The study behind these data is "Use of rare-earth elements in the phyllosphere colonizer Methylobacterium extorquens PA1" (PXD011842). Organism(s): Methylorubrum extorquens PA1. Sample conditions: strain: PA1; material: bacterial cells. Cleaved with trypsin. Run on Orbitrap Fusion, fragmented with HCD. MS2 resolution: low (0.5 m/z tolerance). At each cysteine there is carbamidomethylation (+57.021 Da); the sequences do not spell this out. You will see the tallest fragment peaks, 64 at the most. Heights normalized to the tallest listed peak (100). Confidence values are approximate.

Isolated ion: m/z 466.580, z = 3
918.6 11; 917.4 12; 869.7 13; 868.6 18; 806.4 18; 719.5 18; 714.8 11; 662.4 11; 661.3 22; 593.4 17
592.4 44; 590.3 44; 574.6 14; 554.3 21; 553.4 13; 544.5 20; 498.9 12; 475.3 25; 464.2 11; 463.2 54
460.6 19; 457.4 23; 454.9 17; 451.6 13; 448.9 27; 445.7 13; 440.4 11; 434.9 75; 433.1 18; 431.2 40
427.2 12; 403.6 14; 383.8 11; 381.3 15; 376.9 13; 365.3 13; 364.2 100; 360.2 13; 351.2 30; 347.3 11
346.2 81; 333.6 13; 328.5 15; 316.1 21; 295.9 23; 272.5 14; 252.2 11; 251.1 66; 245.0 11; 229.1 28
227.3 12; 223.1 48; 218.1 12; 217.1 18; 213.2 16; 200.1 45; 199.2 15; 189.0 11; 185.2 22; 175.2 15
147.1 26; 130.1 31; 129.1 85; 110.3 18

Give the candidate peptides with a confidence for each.
HILVESEDEAKK - secure, 98%

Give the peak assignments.
129.1 y1-H2O; 147.1 y1; 223.1 a2; 251.1 b2; 295.9 y5^2+; 346.2 y3; 360.2 y6^2+; 364.2 b3; 365.3 b3 13C; 403.6 y7^2+; 460.6 precursor-H2O^3+; 463.2 b4; 464.2 b4 13C; 475.3 y4; 553.4 b10-H2O^2+; 574.6 y10^2+; 590.3 y5; 592.4 b5; 593.4 b5 13C; 719.5 y6; 806.4 y7

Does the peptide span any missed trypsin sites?
1 missed, following K11.